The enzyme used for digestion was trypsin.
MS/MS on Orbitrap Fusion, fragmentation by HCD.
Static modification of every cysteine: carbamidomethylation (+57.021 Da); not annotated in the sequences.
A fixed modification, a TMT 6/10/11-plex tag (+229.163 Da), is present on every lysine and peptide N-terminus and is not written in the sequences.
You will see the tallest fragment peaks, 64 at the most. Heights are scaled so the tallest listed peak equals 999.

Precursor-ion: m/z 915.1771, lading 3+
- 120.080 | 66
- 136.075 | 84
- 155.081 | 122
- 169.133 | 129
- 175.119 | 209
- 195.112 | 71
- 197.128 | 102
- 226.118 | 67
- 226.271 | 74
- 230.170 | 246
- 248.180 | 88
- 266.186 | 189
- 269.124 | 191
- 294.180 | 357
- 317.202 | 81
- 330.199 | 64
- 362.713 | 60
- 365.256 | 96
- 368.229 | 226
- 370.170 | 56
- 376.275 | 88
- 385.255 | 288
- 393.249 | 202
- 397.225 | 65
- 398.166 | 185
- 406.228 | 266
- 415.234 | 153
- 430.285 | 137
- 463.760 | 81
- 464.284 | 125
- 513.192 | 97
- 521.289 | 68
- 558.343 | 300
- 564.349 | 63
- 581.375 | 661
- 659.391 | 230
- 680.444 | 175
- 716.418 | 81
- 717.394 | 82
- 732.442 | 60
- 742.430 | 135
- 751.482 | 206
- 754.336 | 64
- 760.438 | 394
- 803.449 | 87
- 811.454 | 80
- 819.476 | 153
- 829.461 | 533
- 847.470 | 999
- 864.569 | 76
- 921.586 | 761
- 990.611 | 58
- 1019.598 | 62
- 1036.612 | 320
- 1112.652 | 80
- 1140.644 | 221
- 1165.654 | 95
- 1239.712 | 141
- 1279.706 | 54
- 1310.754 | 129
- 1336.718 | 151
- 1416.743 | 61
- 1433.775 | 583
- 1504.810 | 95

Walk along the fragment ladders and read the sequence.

The precursor sits at m/z 915.1771 with charge 3+, so the neutral mass is 2742.509 Da.

y ladder from the C-terminus, baseline water + proton = 19.018:
y1 175.119: +156.101 = R
y3 385.255: +210.136 = tentatively L/I + P, order unknown
y5 581.375: +196.120 = tentatively P + V, order unknown
y6 680.444: +99.069 = V
y7 751.482: +71.038 = A
y8 864.569: +113.087 = L/I
y9 921.586: +57.017 = G
y10 1036.612: +115.026 = maybe D
y11 1165.654: +129.042 = E
y12 1279.706: +114.052 = N
y13 1336.718: +57.012 = G
y14 1433.775: +97.057 = P
y15 1504.810: +71.035 = A
Remaining mass between the last y ion and MH+: 1238.71 = an unassigned stretch

The b-ion series, read from the N-terminus, with a start of 1.007 (one proton):
b1 317.202: +316.195 = S with the terminal +229.16
b2 430.285: +113.083 = L/I
b3 558.343: +128.058 = Q
b4 659.391: +101.048 = T
b5 760.438: +101.047 = T
b6 847.470: +87.032 = S
b? 1140.644: +293.174 = tentatively H + R, order unknown
b? 1239.712: +99.068 = V
b? 1310.754: +71.042 = A

Reading, N- to C-terminus: SLQTTS<gap 293.174>VAPGNE<gap 115.026>GLAV<gap 196.120><gap 210.136>R (unresolved stretches are given as masses). Read L as L or I.

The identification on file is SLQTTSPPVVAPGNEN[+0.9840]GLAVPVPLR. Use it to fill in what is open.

The gap of 293.174 is PPV, calculated 293.174.
The gap of 115.026 is N[+0.9840], calculated 115.027.
The gap of 196.120 is PV, calculated 196.121.
The gap of 210.136 is PL, calculated 210.137.
Peptide mass: 2742.512 Da (calculated).

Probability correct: 0.99
Annotated peaks: 155.081 internal PG | 169.133 internal PV-CO | 175.119 y1 | 195.112 internal PP | 197.128 internal PV | 226.118 internal APG | 230.170 tag ion | 269.124 internal PGN | 294.180 internal PPV | 317.202 b1 | 368.229 y3-NH3 | 385.255 y3 | 393.249 internal PPVV | 398.166 internal PGNE | 430.285 b2 | 464.284 internal PPVVA | 513.192 internal PGNEN[+0.9840] | 558.343 b3 | 564.349 y5-NH3 | 581.375 y5 | 659.391 b4 | 680.444 y6 | 717.394 y14++ | 732.442 a5 | 742.430 b5-H2O | 751.482 y7 | 760.438 b5 | 819.476 a6 | 829.461 b6-H2O | 847.470 b6 | 864.569 y8 | 921.586 y9 | 1036.612 y10 | 1112.652 a9 | 1140.644 b9 | 1165.654 y11 | 1239.712 b10 | 1279.706 y12 | 1310.754 b11 | 1336.718 y13 | 1416.743 y14-NH3 | 1433.775 y14 | 1504.810 y15